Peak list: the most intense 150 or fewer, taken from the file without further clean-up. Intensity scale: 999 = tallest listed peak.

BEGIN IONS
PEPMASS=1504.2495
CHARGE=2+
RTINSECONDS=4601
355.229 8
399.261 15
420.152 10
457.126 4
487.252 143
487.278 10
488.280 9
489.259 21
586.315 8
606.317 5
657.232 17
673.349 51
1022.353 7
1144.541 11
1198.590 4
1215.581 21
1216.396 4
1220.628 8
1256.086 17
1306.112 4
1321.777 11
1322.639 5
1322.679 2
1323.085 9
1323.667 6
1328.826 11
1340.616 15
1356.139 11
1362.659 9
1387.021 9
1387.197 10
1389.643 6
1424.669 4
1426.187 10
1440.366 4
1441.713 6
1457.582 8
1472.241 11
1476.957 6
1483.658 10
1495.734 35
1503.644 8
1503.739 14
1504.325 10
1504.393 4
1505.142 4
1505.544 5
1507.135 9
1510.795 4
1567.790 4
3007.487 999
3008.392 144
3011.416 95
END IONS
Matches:
#1 AIITVTDSNDNAPQFVTPSYTVSVPENK, probability 0.60
Observed mass: 3006.484 Da
Matched peaks:
399.26 b4
487.25 y4
586.32 y5
673.35 y6
1144.54 b11
1215.58 b12
1220.63 y11
1495.73 p-NH3²⁺
1567.79 y14
3007.49 p

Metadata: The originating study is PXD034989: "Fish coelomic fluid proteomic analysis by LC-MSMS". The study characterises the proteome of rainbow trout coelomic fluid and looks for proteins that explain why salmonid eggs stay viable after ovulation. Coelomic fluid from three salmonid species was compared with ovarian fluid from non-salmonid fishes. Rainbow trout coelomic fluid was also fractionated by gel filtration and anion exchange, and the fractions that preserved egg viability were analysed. The peptides result from digestion with trypsin. Spectra were acquired on timsTOF Pro.